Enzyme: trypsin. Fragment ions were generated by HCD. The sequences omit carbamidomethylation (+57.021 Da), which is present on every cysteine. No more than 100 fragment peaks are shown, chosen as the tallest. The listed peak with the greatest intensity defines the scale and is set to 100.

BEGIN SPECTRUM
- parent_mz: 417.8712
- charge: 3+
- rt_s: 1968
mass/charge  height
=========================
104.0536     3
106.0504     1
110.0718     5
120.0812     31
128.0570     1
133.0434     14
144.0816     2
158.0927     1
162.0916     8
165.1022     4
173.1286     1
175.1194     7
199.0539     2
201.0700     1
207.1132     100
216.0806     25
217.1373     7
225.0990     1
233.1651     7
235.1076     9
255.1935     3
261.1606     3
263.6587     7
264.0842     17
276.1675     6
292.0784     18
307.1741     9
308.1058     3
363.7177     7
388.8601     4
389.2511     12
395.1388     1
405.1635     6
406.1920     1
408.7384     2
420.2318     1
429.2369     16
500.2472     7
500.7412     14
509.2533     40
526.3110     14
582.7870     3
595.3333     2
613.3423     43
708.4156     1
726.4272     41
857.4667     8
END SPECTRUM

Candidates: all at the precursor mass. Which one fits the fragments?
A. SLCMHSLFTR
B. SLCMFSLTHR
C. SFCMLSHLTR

Candidate C, SFCMLSHLTR. The b and y ion matches total 3 for A, 7 for B and 15 for C.

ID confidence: 0.99
Fragment assignments:
immonium M 104.0536
immonium H 110.0718
immonium F 120.0812
immonium C(cam) 133.0434
y1-NH3 158.0927
y1 175.1194
a2 207.1132
int SH 225.0990
b2 235.1076
y4^2 263.6587
int CM-CO 264.0842
y2 276.1675
int CM 292.0784
y5^2 307.1741
int FC 308.1058
y6^2 363.7177
y9^3 388.8601
y3 389.2511
b3 395.1388
int CML 405.1635
y7-H2O^2 420.2318
y7^2 429.2369
y8-H2O^2 500.2472
y8-NH3^2 500.7412
y8^2 509.2533
y4 526.3110
y9^2 582.7870
y5-H2O 595.3333
y5 613.3423
y6-H2O 708.4156
y6 726.4272
y7 857.4667